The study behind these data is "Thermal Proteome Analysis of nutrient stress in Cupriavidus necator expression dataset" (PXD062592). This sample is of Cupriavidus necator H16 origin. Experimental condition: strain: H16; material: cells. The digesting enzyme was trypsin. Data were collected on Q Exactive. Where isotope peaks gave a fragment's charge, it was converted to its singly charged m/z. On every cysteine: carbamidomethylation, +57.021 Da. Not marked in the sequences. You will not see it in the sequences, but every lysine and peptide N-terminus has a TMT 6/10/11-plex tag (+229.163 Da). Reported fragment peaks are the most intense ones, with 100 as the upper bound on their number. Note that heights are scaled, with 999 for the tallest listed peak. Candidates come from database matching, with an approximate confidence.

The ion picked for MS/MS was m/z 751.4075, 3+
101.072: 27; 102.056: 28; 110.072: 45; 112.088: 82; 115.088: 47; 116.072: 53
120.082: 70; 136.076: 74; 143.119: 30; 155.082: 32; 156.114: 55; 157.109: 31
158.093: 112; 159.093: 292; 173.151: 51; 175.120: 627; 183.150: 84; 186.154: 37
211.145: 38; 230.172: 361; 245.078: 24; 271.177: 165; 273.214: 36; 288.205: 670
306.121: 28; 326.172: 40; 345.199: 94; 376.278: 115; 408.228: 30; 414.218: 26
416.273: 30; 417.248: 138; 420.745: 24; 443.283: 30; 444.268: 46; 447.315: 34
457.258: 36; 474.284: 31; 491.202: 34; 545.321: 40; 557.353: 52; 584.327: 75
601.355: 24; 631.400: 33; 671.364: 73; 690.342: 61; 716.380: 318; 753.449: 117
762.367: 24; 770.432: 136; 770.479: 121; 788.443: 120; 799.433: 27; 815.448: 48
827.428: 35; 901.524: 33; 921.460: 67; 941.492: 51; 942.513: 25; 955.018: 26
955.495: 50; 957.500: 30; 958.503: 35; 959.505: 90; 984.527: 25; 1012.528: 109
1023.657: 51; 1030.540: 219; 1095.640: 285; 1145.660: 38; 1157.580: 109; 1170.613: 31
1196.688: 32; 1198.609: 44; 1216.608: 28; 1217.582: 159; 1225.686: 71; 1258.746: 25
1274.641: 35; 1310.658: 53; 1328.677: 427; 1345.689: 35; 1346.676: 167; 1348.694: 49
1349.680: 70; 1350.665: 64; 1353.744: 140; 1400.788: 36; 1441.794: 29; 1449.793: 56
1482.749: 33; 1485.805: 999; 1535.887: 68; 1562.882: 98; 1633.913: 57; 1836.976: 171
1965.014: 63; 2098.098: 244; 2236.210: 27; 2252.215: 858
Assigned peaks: 102.056 -> imm. E | 112.088 -> imm. R-NH3 | 157.109 -> y1-H2O | 158.093 -> y1-NH3 | 175.120 -> y1 | 230.172 -> whole tag | 271.177 -> y2-NH3 | 288.205 -> y2 | 326.172 -> internal PID | 345.199 -> b1 | 416.273 -> a2 | 417.248 -> y3 | 444.268 -> b2 | 557.353 -> b3 | 690.342 -> y6 | 753.449 -> b5-NH3 | 770.479 -> b5 | 957.500 -> y9 | 958.503 -> y9 M+1 | 1030.540 -> b18-H2O^2 | 1095.640 -> b8 | 1157.580 -> y11 | 1449.793 -> b12 | 1482.749 -> y14 | 1562.882 -> b13 | 1633.913 -> b14 | 1965.014 -> b17 | 2252.215 -> p
Best hit: DVLGRPIDEAGPIASDELR (very strong, 99%)
Mods: only the fixed ones
Monoisotopic mass: 2251.2011 Da
Mass error: -0.2 ppm
Matched intensity: 44%
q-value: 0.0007
Neutral mass: 2251.201 Da
Order not shown by the fragments: G4-R5, P6-D8, E9-A10, G11-P12, S15-D16